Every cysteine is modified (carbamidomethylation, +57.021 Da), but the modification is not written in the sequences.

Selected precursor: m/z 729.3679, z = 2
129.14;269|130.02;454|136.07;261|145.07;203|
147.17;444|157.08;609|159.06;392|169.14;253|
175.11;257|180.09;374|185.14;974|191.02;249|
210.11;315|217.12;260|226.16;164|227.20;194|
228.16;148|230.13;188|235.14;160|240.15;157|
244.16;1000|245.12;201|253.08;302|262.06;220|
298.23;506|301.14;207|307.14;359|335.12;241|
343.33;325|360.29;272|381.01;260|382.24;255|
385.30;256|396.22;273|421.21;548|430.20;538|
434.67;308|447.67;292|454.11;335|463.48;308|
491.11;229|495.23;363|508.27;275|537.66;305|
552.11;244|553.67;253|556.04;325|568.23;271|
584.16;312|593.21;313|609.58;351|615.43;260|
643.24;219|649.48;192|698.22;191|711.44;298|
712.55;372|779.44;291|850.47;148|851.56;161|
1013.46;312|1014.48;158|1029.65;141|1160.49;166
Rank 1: LAIM(ox)YAWYWPK, confident
Mods: oxidation on M4
Molecular formula: C74H100N14O15S
Precursor error: -0.1 ppm
Matched intensity: 35%
Bond coverage: 9 of 10
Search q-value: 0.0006
Measured neutral mass: 1456.721 Da
Order not fixed by the main ion series: L1-A2
Peak identities:
mz,ion
244.16,y2
185.14,b2
157.08,a2
430.20,y3
298.23,b3
147.17,y1
159.06,imm W
593.21,y4
1013.46,y7
779.44,y5
129.14,y1-H2O
136.07,imm Y
227.20,y2-NH3
1160.49,y8
226.16,y2-H2O
1014.48,y7 13C
850.47,y6

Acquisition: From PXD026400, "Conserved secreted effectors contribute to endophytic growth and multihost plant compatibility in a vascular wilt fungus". The material is from Fusarium oxysporum f. sp. lycopersici 4287. Protein cleavage by trypsin. Data were collected on LTQ Orbitrap Elite. Fragments were measured at unit resolution, so match them within 0.5 m/z.